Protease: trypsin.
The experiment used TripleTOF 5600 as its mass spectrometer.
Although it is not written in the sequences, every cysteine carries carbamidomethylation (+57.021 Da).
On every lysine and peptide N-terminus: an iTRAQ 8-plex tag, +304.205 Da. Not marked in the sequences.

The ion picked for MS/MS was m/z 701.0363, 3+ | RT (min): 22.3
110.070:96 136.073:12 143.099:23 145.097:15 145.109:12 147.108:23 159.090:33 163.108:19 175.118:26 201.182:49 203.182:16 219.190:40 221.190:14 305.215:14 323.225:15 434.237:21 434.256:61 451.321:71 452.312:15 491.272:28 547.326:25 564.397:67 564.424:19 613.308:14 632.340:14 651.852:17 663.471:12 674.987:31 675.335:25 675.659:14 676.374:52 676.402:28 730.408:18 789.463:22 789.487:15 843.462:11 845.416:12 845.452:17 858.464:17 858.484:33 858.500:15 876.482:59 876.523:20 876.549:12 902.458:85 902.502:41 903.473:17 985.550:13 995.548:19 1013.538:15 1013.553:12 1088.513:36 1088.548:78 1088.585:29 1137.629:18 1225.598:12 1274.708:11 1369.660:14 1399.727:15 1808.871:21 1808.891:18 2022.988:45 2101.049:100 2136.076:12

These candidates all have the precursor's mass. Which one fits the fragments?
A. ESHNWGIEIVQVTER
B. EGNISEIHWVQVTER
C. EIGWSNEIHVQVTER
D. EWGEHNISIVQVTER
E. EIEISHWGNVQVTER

EIEISHWGNVQVTER, choice E. Matched b and y ion counts: 3 for A, 4 for B, 4 for C, 3 for D and 12 for E.

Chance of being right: 99%
Matched peaks: {"H immonium": 110.07, "W immonium": 159.09, "y1+": 175.12, "b1+": 434.26, "y10++": 613.31, "y5+": 632.34, "b3+": 676.37, "b4+": 789.46, "y7+": 845.45, "b5-H2O+": 858.48, "b5+": 876.48, "y8+": 902.46, "b6-H2O+": 995.55, "b6+": 1013.55, "y9+": 1088.55, "y10+": 1225.60}